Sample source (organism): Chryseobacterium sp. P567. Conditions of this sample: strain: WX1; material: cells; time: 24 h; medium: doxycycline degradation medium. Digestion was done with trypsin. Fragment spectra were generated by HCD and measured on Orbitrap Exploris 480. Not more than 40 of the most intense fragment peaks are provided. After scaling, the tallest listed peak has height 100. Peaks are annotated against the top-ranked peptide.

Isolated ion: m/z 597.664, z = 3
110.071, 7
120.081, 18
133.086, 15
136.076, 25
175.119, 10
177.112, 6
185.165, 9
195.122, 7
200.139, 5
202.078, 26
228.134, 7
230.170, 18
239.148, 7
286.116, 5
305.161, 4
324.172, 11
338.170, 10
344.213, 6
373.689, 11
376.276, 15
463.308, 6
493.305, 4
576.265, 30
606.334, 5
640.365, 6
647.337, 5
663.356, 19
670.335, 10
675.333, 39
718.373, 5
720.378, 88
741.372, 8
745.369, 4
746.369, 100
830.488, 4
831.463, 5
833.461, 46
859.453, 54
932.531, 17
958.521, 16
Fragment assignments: imm(F) at 120.081, y1 at 175.119, internal NI-CO at 200.139, internal NI at 228.134, cleaved tag at 230.170, internal GGGN at 286.116, y2-NH3 at 305.161, b3 at 576.265, y5 at 606.334, a4 at 647.337, y6 at 663.356, b4 at 675.333, a5 at 718.373, y7 at 720.378, b5 at 746.369, a6 at 831.463, y8 at 833.461, b6 at 859.453, y9 at 932.531, b7 at 958.521
Assignment: (+229.16)-GC(+57.02)EVAIVIGGGNIFR (confident)
Bond coverage: 9 of 14
Observed mass: 1789.970 Da
Order not shown by the fragments: G1-E3, G11-F14